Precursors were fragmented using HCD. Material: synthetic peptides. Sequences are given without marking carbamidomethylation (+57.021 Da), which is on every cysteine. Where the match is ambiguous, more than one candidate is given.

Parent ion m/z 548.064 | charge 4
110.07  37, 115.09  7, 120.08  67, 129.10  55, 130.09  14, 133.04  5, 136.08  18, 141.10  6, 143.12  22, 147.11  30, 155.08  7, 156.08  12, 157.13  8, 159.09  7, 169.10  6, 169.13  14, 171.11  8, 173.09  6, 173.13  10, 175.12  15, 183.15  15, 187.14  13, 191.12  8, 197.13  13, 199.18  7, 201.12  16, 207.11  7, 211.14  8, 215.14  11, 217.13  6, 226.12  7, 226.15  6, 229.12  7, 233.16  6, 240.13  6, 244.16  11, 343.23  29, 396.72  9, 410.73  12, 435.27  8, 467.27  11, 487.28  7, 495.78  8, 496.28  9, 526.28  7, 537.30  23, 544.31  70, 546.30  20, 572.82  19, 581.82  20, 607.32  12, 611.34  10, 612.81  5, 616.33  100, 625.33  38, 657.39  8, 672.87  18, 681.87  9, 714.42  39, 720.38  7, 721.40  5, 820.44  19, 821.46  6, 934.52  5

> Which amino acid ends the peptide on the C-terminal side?
That is lysine (K).

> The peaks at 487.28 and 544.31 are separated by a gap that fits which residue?
Taking the difference yields 57.03, in agreement with glycine (G), residue mass 57.02.

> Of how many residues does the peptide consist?
It contains 22 residues.

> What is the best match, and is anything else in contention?
VEQVRAHLGTASLLGLGGSPVK
Conf.: confident, 99%

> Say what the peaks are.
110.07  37 Imm-H, 115.09  7 ?, 120.08  67 ?, 129.10  55 y1-18, 130.09  14 y1-17, 133.04  5 ?, 136.08  18 ?, 141.10  6 ?, 143.12  22 LG-28 internal, 147.11  30 y1, 155.08  7 TA-18 internal, 156.08  12 ?, 157.13  8 ?, 159.09  7 ?, 169.10  6 ?, 169.13  14 PV-28 internal, 171.11  8 LG internal, 173.09  6 TA internal, 173.13  10 ?, 175.12  15 ?, 183.15  15 ?, 187.14  13 ?, 191.12  8 ?, 197.13  13 PV internal, 199.18  7 ?, 201.12  16 a2, 207.11  7 ?, 211.14  8 ?, 215.14  11 ?, 217.13  6 ?, 226.12  7 ?, 226.15  6 ?, 229.12  7 b2, 233.16  6 ?, 240.13  6 ?, 244.16  11 ?, 343.23  29 y3, 396.72  9 ?, 410.73  12 b7^2, 435.27  8 ?, 467.27  11 b8^2, 487.28  7 y5, 495.78  8 b9^2, 496.28  9 b9^2 iso1, 526.28  7 ?, 537.30  23 b10-18^2, 544.31  70 y6, 546.30  20 b10^2, 572.82  19 b11-18^2, 581.82  20 b11^2, 607.32  12 ?, 611.34  10 ?, 612.81  5 ?, 616.33  100 b19^3, 625.33  38 b12^2, 657.39  8 y7, 672.87  18 b13-18^2, 681.87  9 b13^2, 714.42  39 y8, 720.38  7 ?, 721.40  5 ?, 820.44  19 b7, 821.46  6 ?, 934.52  5 ?

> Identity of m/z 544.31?
The peak at m/z 544.31 is the ion y6, which here means the last 6 residues (GGSPVK), charge 1+.